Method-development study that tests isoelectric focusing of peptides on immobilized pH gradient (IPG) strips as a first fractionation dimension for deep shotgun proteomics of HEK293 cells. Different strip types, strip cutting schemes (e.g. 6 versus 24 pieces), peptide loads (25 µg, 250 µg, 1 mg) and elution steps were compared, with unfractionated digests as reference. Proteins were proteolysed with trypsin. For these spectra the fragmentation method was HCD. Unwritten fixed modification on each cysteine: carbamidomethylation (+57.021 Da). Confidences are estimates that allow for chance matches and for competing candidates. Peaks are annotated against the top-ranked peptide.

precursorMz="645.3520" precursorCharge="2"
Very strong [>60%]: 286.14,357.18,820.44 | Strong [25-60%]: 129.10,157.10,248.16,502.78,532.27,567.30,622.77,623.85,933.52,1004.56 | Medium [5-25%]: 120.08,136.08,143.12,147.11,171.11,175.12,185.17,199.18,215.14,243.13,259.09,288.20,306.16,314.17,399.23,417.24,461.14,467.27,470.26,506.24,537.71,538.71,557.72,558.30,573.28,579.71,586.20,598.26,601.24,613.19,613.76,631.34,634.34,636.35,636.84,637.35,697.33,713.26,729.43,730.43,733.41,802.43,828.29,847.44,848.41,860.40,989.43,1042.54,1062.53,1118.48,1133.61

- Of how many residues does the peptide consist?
  11 residues long.

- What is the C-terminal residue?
  Lysine (K).

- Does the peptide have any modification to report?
  Affirmative: carbamylation on the N-terminus.

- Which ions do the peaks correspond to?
  147.11 [y1 +K], 248.16 [y2 +T], 506.24 [y4 +EE], 634.34 [y5 +K], 733.41 [y6 +V], 820.44 [y7 +S], 933.52 [y8 +L], 467.27 [y8 2+], 1004.56 [y9 +A], 502.78 [y9 2+], 1133.61 [y10 +E], 567.30 [y10 2+], 157.10 [b1 +(+43.01)-L], 286.14 [b2 +E], 357.18 [b3 +A], 470.26 [b4 +L], 1042.54 [b9], 802.43 [y7-H2O], 558.30 [y10-H2O 2+], 129.10 [a1], 636.35 [prec-H2O 2+], 636.84 [prec-NH3 2+], 259.09 [int(EE)], 314.17 [int(EAL)]

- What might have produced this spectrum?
  (+43.01)-LEALSVKEETK
Assignment confidence: almost certain

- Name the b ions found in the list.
  b1, b2, b3, b4 and b9.

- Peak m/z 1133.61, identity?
  m/z 1133.61 is due to y10, that is, the last 10 residues (EALSVKEETK), charge 1+.